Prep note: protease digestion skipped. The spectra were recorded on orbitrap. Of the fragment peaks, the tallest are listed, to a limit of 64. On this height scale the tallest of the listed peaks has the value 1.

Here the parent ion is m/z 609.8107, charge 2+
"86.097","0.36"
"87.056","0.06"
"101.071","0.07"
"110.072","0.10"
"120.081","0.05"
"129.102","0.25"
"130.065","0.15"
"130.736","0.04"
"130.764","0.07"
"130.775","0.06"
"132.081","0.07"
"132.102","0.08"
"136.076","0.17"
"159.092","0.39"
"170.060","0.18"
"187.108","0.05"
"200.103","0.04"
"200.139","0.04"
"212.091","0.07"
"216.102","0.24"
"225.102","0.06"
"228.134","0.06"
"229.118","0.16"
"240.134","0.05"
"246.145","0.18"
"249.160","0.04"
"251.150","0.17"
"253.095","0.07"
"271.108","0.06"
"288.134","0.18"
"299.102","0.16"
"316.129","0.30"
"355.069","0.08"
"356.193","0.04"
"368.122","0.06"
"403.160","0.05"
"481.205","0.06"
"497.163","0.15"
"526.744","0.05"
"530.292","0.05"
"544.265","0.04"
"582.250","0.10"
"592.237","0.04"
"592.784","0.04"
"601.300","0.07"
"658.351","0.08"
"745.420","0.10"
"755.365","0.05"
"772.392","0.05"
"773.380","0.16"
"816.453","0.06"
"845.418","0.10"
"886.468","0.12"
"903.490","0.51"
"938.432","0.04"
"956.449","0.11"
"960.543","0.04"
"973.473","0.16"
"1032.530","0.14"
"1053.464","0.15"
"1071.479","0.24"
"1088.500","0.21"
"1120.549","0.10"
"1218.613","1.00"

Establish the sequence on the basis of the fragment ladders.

The precursor ion (m/z 609.8107, charge 2+) has a neutral mass of 1217.607 Da.

The y-ion series, read from the C-terminus, with a start of 19.018 (water plus a proton):
y1 132.102: +113.084 = L/I
y2 246.145: +114.043 = N
y ion 745.420: +499.275 = a stretch of undetermined residues
y ion 816.453: +71.033 = A
y ion 903.490: +87.037 = S
y ion 1032.530: +129.040 = E
End of the y ladder to MH+: 186.08 = W

The b series goes from the N-terminus, and its starting value is a proton (1.007):
b2 316.129: +315.122 = a gap consistent with E + W
b3 403.160: +87.031 = S
b ion 845.418: +442.258 = a stretch of undetermined residues
b ion 973.473: +128.055 = Q
From the last b ion to the whole peptide (MH+ - H2O): 227.13 = a gap consistent with A + R, or L/I + N, or Q + V

Across the two ladders, b 845.418 to the complement of y 745.420: 371.22 = a stretch of undetermined residues

Putting the steps together: WESA{371.22}QNL. This is not a full sequence. L is written for L/I.

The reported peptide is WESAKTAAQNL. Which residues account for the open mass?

The gap of 371.22 is KTAA, calculated 371.217.
Total: 1217.604 Da calculated, 1217.607 Da from the precursor.

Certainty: confident
Peaks accounted for:
132.102	y1
246.145	y2
745.420	y7
816.453	y8
903.490	y9
1032.530	y10
316.129	b2
403.160	b3
845.418	b8
973.473	b9
544.265	b10²⁺
228.134	y2-H2O
229.118	y2-NH3
356.193	y3-H2O
886.468	y9-NH3
956.449	b9-NH3
288.134	a2
601.300	parent-NH3²⁺
1218.613	parent
86.097	Imm-L/I
87.056	Imm-N
101.071	Imm-Q
159.092	Imm-W